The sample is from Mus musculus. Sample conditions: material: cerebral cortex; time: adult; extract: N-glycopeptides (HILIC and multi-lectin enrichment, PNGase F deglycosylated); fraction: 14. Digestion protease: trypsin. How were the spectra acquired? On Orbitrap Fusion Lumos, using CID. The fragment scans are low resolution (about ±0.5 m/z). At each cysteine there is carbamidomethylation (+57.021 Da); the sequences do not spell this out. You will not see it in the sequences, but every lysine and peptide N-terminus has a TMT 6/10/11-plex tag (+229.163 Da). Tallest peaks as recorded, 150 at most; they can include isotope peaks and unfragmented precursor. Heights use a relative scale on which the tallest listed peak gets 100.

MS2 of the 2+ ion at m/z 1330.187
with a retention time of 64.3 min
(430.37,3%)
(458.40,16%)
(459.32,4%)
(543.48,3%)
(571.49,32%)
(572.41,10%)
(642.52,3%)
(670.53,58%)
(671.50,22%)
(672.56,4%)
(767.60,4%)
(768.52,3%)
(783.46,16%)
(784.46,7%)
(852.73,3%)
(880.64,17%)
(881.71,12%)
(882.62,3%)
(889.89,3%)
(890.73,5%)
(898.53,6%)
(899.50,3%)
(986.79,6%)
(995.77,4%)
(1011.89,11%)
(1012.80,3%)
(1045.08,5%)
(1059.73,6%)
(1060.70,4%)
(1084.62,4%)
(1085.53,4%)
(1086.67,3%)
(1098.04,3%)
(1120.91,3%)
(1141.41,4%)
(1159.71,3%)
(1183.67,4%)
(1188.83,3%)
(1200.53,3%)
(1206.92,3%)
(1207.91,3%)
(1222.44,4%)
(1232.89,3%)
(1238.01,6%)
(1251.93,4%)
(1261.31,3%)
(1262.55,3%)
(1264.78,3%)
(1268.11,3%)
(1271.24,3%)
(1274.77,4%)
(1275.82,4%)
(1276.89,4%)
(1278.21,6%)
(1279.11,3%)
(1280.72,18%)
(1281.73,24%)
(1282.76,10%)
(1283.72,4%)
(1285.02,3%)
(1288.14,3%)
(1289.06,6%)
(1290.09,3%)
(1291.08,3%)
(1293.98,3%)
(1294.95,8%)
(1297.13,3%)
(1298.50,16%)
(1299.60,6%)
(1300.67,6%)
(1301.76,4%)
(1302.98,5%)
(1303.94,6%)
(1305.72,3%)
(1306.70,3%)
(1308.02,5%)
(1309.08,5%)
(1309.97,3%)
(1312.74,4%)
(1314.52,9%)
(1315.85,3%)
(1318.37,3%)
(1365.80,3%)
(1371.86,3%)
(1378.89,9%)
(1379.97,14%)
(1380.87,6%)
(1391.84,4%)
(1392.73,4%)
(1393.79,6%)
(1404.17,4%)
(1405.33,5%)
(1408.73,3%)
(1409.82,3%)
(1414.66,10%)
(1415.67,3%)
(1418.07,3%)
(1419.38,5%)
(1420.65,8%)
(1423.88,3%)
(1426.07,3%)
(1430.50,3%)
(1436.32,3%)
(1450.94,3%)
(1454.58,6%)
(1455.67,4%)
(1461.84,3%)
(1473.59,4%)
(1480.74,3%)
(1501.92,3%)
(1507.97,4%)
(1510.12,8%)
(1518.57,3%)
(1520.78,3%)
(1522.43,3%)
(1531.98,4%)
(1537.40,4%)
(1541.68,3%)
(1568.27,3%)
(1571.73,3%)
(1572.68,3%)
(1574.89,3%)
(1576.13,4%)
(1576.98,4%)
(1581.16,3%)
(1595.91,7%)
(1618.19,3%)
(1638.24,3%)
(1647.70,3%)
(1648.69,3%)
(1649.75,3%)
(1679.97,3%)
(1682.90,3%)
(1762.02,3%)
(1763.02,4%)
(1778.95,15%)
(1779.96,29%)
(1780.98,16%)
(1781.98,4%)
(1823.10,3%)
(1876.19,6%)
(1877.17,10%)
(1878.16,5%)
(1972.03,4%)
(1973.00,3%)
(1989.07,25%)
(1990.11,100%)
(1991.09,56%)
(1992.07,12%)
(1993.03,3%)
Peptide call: VELVPLPSWQ(deam)PVGEN(deam)FTLSCR (prob. 0.90); else VELVPLPSWQPVGEN(deam)FTLSCR isolated at M+1 (prob. 0.05)
The extra dalton could be deamidation or an isotope peak.
Explained intensity: 49%
Backbone bonds with an ion: 12 of 20
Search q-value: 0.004
From protein: Intercellular adhesion molecule 5 (Icam5, Q60625)
Protein positions: 123-143
Taxon: Mus musculus
Precursor neutral mass: 2658.359 Da
Residues the ladder does not order: V1-E2, W9-Q10, G13-E14, F16-R21
Identified fragments for the leading candidate:
- a2, 430.37
- b2, 458.40
- b2 13C, 459.32
- a3, 543.48
- b3, 571.49
- b3 13C, 572.41
- a4, 642.52
- b4, 670.53
- b4 13C, 671.50
- b5, 767.60
- y6, 783.46
- y6 13C, 784.46
- a6, 852.73
- b6, 880.64
- b6 13C, 881.71
- y7, 898.53
- y7 13C, 899.50
- y9, 1084.62
- y10, 1183.67
- b9-H2O, 1232.89
- y11, 1280.72
- b10, 1379.97
- b10 13C, 1380.87
- y12-H2O, 1391.84
- y12-NH3, 1392.73
- b12, 1576.13
- b12 13C, 1576.98
- y13, 1595.91
- y14, 1682.90
- y15, 1779.96
- y15 13C, 1780.98
- b15, 1877.17
- b15 13C, 1878.16
- y17-H2O, 1972.03
- y17, 1990.11
- y17 13C, 1991.09